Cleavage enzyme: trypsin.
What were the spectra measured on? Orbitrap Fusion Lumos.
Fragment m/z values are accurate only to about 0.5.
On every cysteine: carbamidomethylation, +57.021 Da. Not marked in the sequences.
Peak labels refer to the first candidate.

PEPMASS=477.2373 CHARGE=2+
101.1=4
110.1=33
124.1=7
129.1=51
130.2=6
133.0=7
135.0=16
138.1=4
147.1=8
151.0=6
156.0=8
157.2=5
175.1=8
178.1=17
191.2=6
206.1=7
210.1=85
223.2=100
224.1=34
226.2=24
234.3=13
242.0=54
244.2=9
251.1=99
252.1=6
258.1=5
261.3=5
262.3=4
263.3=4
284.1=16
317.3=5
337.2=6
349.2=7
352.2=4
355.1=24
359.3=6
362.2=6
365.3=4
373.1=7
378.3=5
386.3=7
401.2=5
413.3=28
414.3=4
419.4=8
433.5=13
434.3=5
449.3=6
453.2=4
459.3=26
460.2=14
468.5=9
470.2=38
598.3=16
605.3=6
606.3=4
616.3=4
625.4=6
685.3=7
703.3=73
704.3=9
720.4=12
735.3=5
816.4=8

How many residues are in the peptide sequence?
Length: 8 residues.

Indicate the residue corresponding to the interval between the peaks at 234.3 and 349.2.
Delta = 114.9; match: aspartate (D) (residue mass 115.0).

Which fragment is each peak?
a2 223.2, b2 251.1, y6 703.3, b4-NH3 459.3, y2 234.3, b6 720.4, precursor-H2O++ 468.5, y6 iso1 704.3, y7 816.4, y6-H2O 685.3, y3 349.2, b5 605.3

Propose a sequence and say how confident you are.
1. HLPQEDKS, probability 0.95

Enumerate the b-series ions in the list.
b2, b5 and b6.

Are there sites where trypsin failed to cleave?
Uncut after K7; total 1.

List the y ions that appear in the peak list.
y2, y3, y6 and y7.